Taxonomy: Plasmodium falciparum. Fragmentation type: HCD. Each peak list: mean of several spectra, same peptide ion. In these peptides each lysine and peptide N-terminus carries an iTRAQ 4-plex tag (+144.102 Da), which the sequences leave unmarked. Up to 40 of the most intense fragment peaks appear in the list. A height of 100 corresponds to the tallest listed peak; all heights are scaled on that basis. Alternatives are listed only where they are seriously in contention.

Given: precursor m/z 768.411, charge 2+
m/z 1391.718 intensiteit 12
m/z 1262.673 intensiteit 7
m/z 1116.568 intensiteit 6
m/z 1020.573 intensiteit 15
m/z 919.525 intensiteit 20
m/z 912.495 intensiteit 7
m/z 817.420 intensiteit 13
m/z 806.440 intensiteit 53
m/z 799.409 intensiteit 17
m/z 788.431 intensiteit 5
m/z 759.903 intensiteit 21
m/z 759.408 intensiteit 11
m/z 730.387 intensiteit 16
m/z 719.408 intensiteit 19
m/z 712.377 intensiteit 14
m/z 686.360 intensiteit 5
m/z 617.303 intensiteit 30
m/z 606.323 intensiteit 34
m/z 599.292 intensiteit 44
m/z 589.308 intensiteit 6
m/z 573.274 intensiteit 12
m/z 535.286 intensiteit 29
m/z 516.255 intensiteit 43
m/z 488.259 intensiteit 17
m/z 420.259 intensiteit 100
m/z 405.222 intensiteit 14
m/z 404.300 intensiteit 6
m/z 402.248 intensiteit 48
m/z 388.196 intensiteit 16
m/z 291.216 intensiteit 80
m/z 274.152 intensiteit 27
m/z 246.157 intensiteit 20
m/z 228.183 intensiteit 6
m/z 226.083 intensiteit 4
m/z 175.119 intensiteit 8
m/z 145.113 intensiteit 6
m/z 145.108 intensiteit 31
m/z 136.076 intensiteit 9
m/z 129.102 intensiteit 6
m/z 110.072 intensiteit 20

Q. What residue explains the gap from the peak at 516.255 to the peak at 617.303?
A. That is a gap of 101.048, so it matches threonine (T) (residue mass 101.048).

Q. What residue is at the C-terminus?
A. K (lysine).

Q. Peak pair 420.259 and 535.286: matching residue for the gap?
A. They sit 115.027 apart, and that matches aspartate (D) (residue mass 115.027).

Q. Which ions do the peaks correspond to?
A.
  291.216 y1 +K
  420.259 y2 +E
  535.286 y3 +D
  606.323 y4 +A
  719.408 y5 +L
  806.440 y6 +S
  919.525 y7 +I
  1020.573 y8 +T
  1262.673 y10 +NQ
  274.152 b1 +E
  388.196 b2 +N
  516.255 b3 +Q
  617.303 b4 +T
  730.387 b5 +I
  817.420 b6 +S
  1116.568 b9 +LAD
  402.248 y2-H2O
  788.431 y6-H2O
  599.292 b4-H2O
  712.377 b5-H2O
  799.409 b6-H2O
  912.495 b7-H2O
  246.157 a1
  488.259 a3
  589.308 a4
  759.408 parent-H2O²⁺
  759.903 parent-NH3²⁺
  145.108 intact tag

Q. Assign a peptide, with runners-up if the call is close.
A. ENQTISLADEK - 99%